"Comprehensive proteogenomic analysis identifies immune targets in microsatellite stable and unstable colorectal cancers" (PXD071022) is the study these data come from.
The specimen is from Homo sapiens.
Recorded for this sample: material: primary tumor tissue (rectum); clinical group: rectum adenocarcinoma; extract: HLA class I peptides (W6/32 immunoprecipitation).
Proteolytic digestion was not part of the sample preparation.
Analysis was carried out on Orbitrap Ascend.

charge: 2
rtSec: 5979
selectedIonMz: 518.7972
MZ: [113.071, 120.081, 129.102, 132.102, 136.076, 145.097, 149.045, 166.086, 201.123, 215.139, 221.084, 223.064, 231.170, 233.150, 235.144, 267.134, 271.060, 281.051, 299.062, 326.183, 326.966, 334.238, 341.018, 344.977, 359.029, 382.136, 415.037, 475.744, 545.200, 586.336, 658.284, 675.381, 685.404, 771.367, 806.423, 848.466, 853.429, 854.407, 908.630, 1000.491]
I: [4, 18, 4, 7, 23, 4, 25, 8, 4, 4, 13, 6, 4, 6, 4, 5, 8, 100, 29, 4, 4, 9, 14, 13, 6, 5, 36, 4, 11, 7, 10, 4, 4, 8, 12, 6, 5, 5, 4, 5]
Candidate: TANKIFMVL (confidence 90%)
PTMs: none; Chemical formula: C48H81N11O12S; Monoisotopic mass: 1035.5787 Da; Precursor mass error: +1.1 ppm; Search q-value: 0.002; Measured neutral mass: 1035.580 Da; Order not shown by the fragments: T1-F6
Fragment assignments: imm F = 120.081 | y1 = 132.102 | a2 = 145.097 | y2 = 231.170 | b6 = 675.381 | b7 = 806.423